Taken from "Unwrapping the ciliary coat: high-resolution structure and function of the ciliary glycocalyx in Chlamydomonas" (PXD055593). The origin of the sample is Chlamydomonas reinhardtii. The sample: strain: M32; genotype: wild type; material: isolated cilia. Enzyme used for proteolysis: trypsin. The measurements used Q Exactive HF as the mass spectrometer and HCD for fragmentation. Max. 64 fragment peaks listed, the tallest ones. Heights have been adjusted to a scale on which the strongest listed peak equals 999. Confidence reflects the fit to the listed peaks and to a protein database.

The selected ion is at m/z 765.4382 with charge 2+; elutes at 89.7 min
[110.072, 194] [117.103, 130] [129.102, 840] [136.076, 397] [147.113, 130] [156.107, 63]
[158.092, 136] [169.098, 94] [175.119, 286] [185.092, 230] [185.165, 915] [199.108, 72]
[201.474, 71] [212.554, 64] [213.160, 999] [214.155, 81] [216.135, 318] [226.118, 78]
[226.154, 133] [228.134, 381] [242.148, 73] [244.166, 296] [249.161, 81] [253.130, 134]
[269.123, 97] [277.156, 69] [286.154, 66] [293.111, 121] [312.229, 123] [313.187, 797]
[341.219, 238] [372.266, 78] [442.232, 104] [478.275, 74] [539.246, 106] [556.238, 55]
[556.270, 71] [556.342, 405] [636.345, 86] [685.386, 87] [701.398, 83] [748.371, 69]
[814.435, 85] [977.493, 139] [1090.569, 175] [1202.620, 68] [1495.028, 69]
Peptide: VLVQLYEEPSKPK (confidence 0.99)
Molecular formula: C71H116N16O21; Theoretical neutral mass: 1528.8501 Da; Mass error: +7.7 ppm; Explained intensity: 77%; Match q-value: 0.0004; Organism: Chlamydomonas reinhardtii
Ions assigned:
[110.072, 194][none] [117.103, 130][none] [129.102, 840][y1-H2O] [136.076, 397][Y immonium] [147.113, 130][y1] [156.107, 63][none]
[158.092, 136][none] [169.098, 94][none] [175.119, 286][none] [185.092, 230][int(PS)] [185.165, 915][a2] [199.108, 72][none]
[201.474, 71][none] [212.554, 64][none] [213.160, 999][b2] [214.155, 81][int(QL-CO)] [216.135, 318][int(SK)] [226.118, 78][none]
[226.154, 133][y2-H2O] [228.134, 381][int(VQ)] [242.148, 73][int(QL)] [244.166, 296][y2] [249.161, 81][int(LY-CO)] [253.130, 134][none]
[269.123, 97][none] [277.156, 69][int(LY)] [286.154, 66][none] [293.111, 121][int(YE)] [312.229, 123][b3] [313.187, 797][int(PSK)]
[341.219, 238][int(LVQ)] [372.266, 78][y3] [442.232, 104][int(EPSK)] [478.275, 74][none] [539.246, 106][none] [556.238, 55][none]
[556.270, 71][none] [556.342, 405][y5] [636.345, 86][none] [685.386, 87][y6] [701.398, 83][none] [748.371, 69][none]
[814.435, 85][y7] [977.493, 139][y8] [1090.569, 175][y9] [1202.620, 68][none] [1495.028, 69][none]